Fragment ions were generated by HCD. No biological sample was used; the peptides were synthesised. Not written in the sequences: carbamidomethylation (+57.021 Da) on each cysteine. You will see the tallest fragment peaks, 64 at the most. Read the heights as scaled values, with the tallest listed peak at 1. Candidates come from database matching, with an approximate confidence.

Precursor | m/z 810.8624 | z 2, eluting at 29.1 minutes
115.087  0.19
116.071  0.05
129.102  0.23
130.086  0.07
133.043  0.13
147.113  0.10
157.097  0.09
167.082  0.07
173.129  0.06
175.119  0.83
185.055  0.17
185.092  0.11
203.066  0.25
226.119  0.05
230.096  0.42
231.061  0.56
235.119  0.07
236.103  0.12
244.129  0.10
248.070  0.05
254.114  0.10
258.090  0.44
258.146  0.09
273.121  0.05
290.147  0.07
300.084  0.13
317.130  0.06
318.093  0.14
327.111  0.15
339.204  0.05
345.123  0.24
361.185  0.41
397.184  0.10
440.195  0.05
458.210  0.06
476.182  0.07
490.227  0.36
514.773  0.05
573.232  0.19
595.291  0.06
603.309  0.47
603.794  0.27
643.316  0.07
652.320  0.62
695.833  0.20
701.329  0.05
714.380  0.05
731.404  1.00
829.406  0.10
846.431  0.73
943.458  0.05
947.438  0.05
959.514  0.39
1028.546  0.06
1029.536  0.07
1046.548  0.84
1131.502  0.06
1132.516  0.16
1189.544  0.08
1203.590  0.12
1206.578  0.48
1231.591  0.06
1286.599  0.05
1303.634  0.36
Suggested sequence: DDSPCSLDKLEADR (prob. 99%)
Mods: only the fixed ones | Formula: C64H105N19O28S | Backbone bonds with an ion: 12 of 13 | Observed mass: 1619.710 Da | Order taken from the database: none
Fragment annotation:
731.40	y6
1046.55	y9
175.12	y1
846.43	y7
652.32	y11(2+)
231.06	b2
1206.58	y10
603.31	y5
258.09	internal-PC
230.10	internal-PC-CO
361.19	y3
959.51	y8
490.23	y4
1303.63	y11
603.79	y10(2+)
203.07	a2
345.12	internal-SPC
695.83	y12(2+)
573.23	internal-PCSLD
327.11	internal-SPC-H2O
318.09	b3
300.08	b3-H2O
133.04	Imm-C(cam)
185.09	internal-SP
244.13	internal-DK
829.41	y7-NH3
157.10	internal-SP-CO
1189.54	y10-NH3
476.18	internal-CSLD
290.15	y2
167.08	internal-SP-H2O
643.32	y11-H2O(2+)
458.21	internal-PCSL
1131.50	b10
1028.55	y9-H2O
714.38	y6-NH3
701.33	internal-PCSLDK
248.07	internal-CS
273.12	y2-NH3
514.77	y9-H2O(2+)
1286.60	y11-NH3